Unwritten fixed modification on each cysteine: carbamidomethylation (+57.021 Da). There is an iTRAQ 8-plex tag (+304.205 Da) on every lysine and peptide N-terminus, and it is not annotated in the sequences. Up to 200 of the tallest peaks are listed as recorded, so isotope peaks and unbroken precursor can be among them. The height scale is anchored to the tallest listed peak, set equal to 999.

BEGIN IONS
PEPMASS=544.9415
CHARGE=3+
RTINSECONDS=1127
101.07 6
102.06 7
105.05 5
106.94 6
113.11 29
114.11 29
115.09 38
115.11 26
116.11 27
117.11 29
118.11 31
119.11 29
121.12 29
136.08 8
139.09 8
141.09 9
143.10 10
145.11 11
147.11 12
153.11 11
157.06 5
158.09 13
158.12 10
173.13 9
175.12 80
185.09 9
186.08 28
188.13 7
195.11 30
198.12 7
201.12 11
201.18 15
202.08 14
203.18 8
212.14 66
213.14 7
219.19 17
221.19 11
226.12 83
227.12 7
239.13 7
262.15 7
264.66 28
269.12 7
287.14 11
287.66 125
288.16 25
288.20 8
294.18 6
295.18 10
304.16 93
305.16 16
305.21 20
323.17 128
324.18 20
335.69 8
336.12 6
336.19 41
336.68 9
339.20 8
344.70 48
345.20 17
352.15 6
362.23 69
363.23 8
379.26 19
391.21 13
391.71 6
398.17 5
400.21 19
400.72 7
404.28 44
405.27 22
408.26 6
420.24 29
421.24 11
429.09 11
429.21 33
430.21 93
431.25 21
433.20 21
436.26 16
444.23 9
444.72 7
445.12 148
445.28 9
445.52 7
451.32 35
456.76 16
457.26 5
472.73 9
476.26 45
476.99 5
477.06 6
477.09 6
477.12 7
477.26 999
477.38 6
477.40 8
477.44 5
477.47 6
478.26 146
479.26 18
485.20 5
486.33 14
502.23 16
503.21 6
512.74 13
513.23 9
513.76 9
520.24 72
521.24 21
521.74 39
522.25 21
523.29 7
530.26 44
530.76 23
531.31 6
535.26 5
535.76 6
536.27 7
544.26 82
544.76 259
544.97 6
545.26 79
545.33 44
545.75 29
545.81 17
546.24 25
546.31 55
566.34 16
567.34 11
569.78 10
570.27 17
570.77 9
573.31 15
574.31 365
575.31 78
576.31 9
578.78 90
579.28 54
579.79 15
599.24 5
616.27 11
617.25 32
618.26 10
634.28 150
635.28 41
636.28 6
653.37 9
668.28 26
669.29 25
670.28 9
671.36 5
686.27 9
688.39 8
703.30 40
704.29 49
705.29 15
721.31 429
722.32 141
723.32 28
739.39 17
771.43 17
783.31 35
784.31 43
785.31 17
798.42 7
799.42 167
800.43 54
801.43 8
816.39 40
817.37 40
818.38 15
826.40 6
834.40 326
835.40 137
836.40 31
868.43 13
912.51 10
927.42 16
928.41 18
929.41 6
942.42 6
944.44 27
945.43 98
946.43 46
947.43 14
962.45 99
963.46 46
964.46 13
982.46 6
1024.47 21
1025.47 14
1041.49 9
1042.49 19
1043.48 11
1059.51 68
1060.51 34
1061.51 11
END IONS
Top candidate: GDPPQLSNSEER
Match confidence: 99%
Formula: C60[13C]7H109N20[15N]O26
Backbone bonds with an ion: 11 of 11
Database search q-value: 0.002
Assignments:
101.07: Imm-Q
102.06: Imm-E
113.11: reporter ion
114.11: reporter ion
115.11: reporter ion
116.11: reporter ion
117.11: reporter ion
118.11: reporter ion
119.11: reporter ion
121.12: reporter ion
158.09: y_1-17
173.13: LS-28 internal
175.12: y_1
195.11: PP internal
198.12: PQ-28 internal
201.12: LS internal
202.08: SN internal
226.12: PQ internal
227.12: PQ internal isotope
287.14: y_2-17
304.16: y_2
305.16: y_2 isotope
305.21: tag ion
323.17: PPQ internal
324.18: PPQ internal isotope
339.20: PQL internal
352.15: y_6-18(2+)
362.23: b_1
363.23: b_1 isotope
433.20: y_3
436.26: PPQL internal
472.73: y_8-18(2+)
477.26: b_2
502.23: y_4-18
503.21: y_4-17
520.24: y_4
521.24: y_4 isotope
521.74: y_9-17(2+)
522.25: y_9-17(2+) isotope
523.29: PPQLS internal
530.26: y_9(2+)
530.76: y_9(2+) isotope
569.78: y_10-18(2+)
570.27: y_10-17(2+)
570.77: y_10-17(2+) isotope
574.31: b_3
575.31: b_3 isotope
576.31: b_3 2nd isotope
578.78: y_10(2+)
579.28: y_10(2+) isotope
579.79: y_10(2+) 2nd isotope
616.27: y_5-18
617.25: y_5-17
618.26: y_5-17 isotope
634.28: y_5
635.28: y_5 isotope
636.28: y_5 2nd isotope
703.30: y_6-18
704.29: y_6-17
705.29: y_6-17 isotope
721.31: y_6
722.32: y_6 isotope
723.32: y_6 2nd isotope
771.43: a_5
799.42: b_5
800.43: b_5 isotope
801.43: b_5 2nd isotope
816.39: y_7-18
817.37: y_7-17
818.38: y_7-17 isotope
834.40: y_7
835.40: y_7 isotope
836.40: y_7 2nd isotope
912.51: b_6
944.44: y_8-18
945.43: y_8-17
946.43: y_8-17 isotope
947.43: y_8-17 2nd isotope
962.45: y_8
963.46: y_8 isotope
964.46: y_8 2nd isotope
1041.49: y_9-18
1042.49: y_9-17
1043.48: y_9-17 isotope
1059.51: y_9
1060.51: y_9 isotope
1061.51: y_9 2nd isotope

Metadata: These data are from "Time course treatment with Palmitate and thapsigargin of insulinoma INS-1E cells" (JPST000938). Sample origin: Rattus rattus. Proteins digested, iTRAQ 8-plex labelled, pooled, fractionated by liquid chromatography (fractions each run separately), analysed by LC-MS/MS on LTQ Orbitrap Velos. Recorded for this sample: material: INS-1E insulinoma cells; strain: INS-1E. Digestion of the proteins employed trypsin. Instrument: LTQ Orbitrap Velos (fragmentation by HCD).